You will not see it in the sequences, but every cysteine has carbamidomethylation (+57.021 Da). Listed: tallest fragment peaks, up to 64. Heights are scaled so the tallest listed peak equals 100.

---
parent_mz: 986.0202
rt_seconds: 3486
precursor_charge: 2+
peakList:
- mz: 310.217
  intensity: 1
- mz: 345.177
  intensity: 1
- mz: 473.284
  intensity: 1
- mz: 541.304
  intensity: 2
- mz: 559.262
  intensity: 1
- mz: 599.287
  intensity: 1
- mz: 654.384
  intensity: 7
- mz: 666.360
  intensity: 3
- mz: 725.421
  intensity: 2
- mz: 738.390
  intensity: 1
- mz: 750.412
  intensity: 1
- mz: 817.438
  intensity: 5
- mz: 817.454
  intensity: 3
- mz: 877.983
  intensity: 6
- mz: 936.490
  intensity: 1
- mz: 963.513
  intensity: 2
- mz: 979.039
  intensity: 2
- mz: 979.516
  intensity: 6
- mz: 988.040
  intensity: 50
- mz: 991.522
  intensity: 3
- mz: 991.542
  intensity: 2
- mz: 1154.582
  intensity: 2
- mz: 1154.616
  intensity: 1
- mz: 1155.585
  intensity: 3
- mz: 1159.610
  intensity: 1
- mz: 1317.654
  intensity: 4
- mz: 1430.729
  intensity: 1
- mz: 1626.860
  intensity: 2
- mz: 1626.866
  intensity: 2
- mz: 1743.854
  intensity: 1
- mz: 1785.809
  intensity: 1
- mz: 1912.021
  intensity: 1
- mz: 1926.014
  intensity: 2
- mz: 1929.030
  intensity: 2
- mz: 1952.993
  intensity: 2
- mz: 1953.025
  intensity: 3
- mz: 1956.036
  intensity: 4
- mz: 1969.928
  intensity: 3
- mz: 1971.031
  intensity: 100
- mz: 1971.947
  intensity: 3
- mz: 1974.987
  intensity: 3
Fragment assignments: 666.360: y5 | 991.522: y8 +PLD | 1154.582: y9 +Y | 1317.654: y10 +Y | 1430.729: y11 +L | 1626.860: y13 +PV | 877.983: y14++ +K | 345.177: b3 +TDK | 541.304: b5 +PV | 654.384: b6 +L | 817.438: b7 +Y | 1971.031: precursor | 1155.585: y9 M+1
Top hit: TDKPVLYYPLDSWFVK (good, 90%)
Mods: none; Elemental formula: C97H139N19O25; Error: +3.5 ppm; Bonds covered: 7 of 15; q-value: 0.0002; Source protein: Isoleucine--tRNA ligase (ileS, A0A3M7TE46); Residues: 458-473; Protein's organism: Chryseobacterium nematophagum; Order taken from the database: T1-D2, P4-V5, P9-D11, S12-K16

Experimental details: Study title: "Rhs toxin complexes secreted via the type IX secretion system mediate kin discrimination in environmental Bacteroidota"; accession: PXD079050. organism=Chryseobacterium nematophagum. Cleaved with trypsin. Acquired on timsTOF HT.